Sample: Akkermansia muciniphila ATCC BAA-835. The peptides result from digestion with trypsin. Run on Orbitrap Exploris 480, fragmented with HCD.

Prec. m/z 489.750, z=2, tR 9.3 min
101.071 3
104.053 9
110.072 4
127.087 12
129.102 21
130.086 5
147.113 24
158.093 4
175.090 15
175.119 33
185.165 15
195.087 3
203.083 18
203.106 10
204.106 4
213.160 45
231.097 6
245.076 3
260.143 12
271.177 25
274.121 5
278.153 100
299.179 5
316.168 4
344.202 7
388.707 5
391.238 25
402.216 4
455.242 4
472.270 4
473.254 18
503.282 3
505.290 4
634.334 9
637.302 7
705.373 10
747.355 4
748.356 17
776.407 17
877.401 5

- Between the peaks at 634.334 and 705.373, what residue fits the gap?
  Observed difference: 71.039. Matching residue: alanine (A). Residue mass: 71.037.

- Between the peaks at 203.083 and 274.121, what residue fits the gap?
  The two peaks differ by 71.038; this matches alanine (A), residue mass 71.037.

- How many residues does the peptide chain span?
  A total of 9 residues.

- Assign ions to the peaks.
  175.119 y1 +R
505.290 y4 +AMK
634.334 y5 +E
705.373 y6 +A
776.407 y7 +A
388.707 y7^2
203.083 b2 +AM
274.121 b3 +A
158.093 y1-17
175.090 a2
104.053 immonium M

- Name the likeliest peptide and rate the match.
  * AMAAEAMKR - 0.99

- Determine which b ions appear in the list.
  b2 and b3.

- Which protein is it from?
  ATP-dependent Clp protease ATP-binding subunit ClpX (clpX, B2UQZ1), residues 398 to 406.